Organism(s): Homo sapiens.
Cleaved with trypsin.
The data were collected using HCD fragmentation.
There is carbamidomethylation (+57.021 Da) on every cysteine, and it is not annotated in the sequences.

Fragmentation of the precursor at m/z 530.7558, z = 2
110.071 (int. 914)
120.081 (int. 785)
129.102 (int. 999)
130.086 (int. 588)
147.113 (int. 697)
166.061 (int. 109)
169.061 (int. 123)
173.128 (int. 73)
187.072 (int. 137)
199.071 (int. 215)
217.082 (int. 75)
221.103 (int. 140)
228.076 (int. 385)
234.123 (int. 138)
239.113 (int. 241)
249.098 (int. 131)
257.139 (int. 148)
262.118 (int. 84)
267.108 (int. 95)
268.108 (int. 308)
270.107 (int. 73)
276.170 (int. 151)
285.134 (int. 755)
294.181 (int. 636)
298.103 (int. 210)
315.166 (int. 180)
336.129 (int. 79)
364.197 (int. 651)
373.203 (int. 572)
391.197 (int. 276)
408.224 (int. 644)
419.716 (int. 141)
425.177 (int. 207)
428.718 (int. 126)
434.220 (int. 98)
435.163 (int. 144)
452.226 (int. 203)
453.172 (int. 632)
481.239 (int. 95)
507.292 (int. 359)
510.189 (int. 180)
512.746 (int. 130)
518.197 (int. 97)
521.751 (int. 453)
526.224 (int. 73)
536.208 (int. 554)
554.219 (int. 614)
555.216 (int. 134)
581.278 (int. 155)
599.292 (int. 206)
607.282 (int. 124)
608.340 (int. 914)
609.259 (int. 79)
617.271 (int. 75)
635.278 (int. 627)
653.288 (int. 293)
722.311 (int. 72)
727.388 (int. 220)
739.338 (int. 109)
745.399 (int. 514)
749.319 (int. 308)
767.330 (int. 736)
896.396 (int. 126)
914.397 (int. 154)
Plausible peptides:
  [Acetyl]-GSEHTVNFK [99%]
Modifications: acetylation on the N-terminus; Molecular formula: C46H69N13O16; Bond coverage: 8 of 8; Protein's organism: Homo sapiens; Precursor neutral mass: 1059.497 Da; Stretches of unproven order: none
Labelled peaks: 129.102: y1-H2O | 110.071: immonium H | 608.340: y5 | 120.081: immonium F | 767.330: b7 | 147.113: y1 | 364.197: y6-H2O^2 | 408.224: y3 | 294.181: y2 | 453.172: b4 | 635.278: b6-H2O | 554.219: b5 | 130.086: y1-NH3 | 373.203: y6^2 | 536.208: b5-H2O | 745.399: y6 | 521.751: precursor-H2O^2 | 507.292: y4 | 749.319: b7-H2O | 653.288: b6 | 391.197: y3-NH3 | 239.113: int. HT | 727.388: y6-H2O | 199.071: int. SE-H2O | 298.103: b3-H2O | 425.177: a4 | 452.226: int. HTVN | 315.166: int. TVN | 914.397: b8 | 276.170: y2-H2O | 435.163: b4-H2O | 221.103: int. HT-H2O | 234.123: int. NF-CO | 187.072: b2 | 249.098: int. EH-H2O | 428.718: y7-H2O^2 | 896.396: b8-H2O | 169.061: b2-H2O | 739.338: a7 | 267.108: int. EH | 481.239: y8^2 | 262.118: int. NF | 217.082: int. SE | 526.224: a5